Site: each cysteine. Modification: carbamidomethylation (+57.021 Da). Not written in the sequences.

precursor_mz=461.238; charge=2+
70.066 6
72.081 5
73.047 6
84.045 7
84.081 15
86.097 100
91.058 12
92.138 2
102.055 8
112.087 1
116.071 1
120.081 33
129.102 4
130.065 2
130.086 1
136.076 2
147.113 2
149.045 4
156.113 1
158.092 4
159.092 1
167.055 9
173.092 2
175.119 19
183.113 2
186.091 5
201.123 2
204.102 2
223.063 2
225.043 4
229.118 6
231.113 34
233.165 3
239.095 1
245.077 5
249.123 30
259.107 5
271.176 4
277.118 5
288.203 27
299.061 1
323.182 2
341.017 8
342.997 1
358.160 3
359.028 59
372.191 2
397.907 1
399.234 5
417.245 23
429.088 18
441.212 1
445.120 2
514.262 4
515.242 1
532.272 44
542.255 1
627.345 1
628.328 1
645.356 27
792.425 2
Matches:
- EFLDELR (high, 99%)
Modifications: none; Molecular formula: C41H64N10O14; Calculated monoisotopic mass: 920.4603 Da; Bond coverage: 6 of 6; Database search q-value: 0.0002; Protein: phosphoserine phosphatase (thrH, C7GD59); Species: Roseburia intestinalis
Annotation: 86.10 Imm-L/I | 532.27 y4 | 120.08 Imm-F | 249.12 a2 | 288.20 y2 | 645.36 y5 | 417.25 y3 | 175.12 y1 | 102.06 a1 | 84.05 Imm-E-H2O | 229.12 internal LD | 259.11 b2-H2O | 245.08 internal DE | 277.12 b2 | 399.23 y3-H2O | 158.09 y1-NH3 | 271.18 y2-NH3 | 514.26 y4-H2O | 358.16 internal LDE | 201.12 internal LD-CO | 792.43 y6 | 372.19 b3-H2O | 323.18 y5++ | 515.24 y4-NH3 | 628.33 y5-NH3 | 627.35 y5-H2O | 112.09 Imm-R-NH3

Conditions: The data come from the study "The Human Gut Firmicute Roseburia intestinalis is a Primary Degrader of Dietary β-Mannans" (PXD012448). The sample was sourced from Roseburia intestinalis L1-82. Sample conditions: strain: L1-82; genome: PRJNA30005; medium: YCFA with 0.5% acetylated galactoglucomannan; time: mid-exponential phase. Proteins were proteolysed with trypsin. Mass spectrometer: Q Exactive. Fragmentation method: HCD.